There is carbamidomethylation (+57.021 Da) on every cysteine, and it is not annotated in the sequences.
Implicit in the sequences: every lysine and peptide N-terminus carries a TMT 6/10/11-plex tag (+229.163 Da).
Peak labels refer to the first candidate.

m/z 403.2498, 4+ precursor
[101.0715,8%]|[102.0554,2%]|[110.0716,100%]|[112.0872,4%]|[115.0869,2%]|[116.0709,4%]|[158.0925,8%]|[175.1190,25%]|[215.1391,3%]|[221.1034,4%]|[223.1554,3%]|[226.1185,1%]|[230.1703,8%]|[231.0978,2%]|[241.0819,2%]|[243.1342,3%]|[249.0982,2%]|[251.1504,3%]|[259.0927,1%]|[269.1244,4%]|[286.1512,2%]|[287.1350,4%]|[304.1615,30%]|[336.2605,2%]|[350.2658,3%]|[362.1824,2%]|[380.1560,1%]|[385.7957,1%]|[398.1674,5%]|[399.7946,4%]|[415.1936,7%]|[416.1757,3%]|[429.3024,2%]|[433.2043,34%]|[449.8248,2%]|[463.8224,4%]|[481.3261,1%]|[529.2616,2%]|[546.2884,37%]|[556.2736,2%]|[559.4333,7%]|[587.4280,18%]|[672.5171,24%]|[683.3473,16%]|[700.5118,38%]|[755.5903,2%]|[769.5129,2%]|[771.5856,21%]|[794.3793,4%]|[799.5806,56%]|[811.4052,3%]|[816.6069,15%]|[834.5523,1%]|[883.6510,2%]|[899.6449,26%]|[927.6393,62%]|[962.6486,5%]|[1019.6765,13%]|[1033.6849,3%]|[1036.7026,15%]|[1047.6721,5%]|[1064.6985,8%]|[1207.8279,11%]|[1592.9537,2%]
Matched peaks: 101.0715 (Q immonium); 102.0554 (E immonium); 110.0716 (H immonium); 112.0872 (R-NH3 immonium); 158.0925 (y1-NH3); 175.1190 (y1); 215.1391 (int(LE-CO)); 223.1554 (int(HL-CO)); 230.1703 (whole tag); 231.0978 (int(EE-CO)); 241.0819 (int(EE-H2O)); 243.1342 (int(LE)); 251.1504 (int(HL)); 259.0927 (int(EE)); 286.1512 (y2-H2O); 287.1350 (y2-NH3); 304.1615 (y2); 415.1936 (y3-H2O); 416.1757 (y3-NH3); 433.2043 (y3); 529.2616 (y4-NH3); 546.2884 (y4); 559.4333 (a1); 587.4280 (b1); 672.5171 (a2); 683.3473 (y5); 700.5118 (b2); 771.5856 (a3); 794.3793 (y6-NH3); 799.5806 (b3); 811.4052 (y6); 899.6449 (a4); 927.6393 (b4); 1036.7026 (a5); 1047.6721 (b5-NH3); 1064.6985 (b5)
Best match: KIVQHLEER
Match probability: 99%
Also possible: none in contention
PTMs: only the fixed ones
Molecular formula: C66[13C]8H126N18[15N]2O19
Theoretical neutral mass: 1608.9717 Da
Share of listed intensity explained: 85%
Protein: Uncharacterized protein SAV0385 (SAV0385, P60854)
Taxon: Staphylococcus aureus
Measured neutral mass: 1608.970 Da

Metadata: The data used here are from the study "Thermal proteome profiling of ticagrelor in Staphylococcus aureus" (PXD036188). The sample derives from Staphylococcus aureus. Recorded for this sample: tmt mix: ticagrelor doses and temperatures (2D thermal proteome profiling). The digestion used trypsin. Instrument used: Q Exactive.